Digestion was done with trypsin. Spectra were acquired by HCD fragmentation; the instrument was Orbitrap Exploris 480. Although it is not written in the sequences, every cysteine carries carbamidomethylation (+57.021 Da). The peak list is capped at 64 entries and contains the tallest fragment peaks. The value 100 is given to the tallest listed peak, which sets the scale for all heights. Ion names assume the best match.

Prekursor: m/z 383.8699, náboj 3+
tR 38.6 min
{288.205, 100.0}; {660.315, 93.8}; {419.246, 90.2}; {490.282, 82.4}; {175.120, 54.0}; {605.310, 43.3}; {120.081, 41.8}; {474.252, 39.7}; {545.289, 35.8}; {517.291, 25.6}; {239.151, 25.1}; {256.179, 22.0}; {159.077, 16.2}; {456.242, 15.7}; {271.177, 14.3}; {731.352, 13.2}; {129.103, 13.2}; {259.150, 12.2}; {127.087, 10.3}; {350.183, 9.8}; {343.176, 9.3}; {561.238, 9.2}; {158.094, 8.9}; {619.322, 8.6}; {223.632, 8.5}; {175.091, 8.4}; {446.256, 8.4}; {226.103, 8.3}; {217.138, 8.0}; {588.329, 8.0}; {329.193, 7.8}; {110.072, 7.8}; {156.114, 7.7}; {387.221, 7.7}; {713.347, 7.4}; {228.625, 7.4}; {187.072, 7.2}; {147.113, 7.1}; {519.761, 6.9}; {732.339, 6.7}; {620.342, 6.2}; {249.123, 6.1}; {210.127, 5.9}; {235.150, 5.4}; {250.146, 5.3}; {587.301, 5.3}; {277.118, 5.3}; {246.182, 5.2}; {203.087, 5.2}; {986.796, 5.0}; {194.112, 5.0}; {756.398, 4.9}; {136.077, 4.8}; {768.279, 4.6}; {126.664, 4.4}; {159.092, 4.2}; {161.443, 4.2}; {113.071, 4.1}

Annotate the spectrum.
175.120 -> y1 | 288.205 -> y2 | 419.246 -> y3 | 210.127 -> y3++ | 490.282 -> y4 | 605.310 -> y5 | 256.179 -> b2 | 387.221 -> b3 | 194.112 -> b3++ | 474.252 -> b4 | 545.289 -> b5 | 660.315 -> b6 | 731.352 -> b7 | 158.094 -> y1-NH3 | 271.177 -> y2-NH3 | 587.301 -> y5-H2O | 239.151 -> b2-NH3 | 120.081 -> b2-NH3++ | 456.242 -> b4-H2O | 228.625 -> b4-H2O++ | 713.347 -> b7-H2O | 446.256 -> a4 | 517.291 -> a5 | 159.077 -> SA internal | 175.091 -> AM-CO internal | 187.072 -> AD internal | 203.087 -> AM internal

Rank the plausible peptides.
VRMSADAMLR
Reliability: confident

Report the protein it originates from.
Troponin I, fast skeletal muscle (TNNI2, A0A803T9M0, Anolis carolinensis), residues 136 to 145; it is shared, with other genes numbering 1.

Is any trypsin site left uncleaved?
Yes; the enzyme missed 1, after R2.

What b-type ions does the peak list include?
b2, b3, b4, b5, b6 and b7.

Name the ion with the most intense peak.
The ion y2 gives the peak at m/z 288.205; it corresponds to the last 2 residues (LR), charge 1+.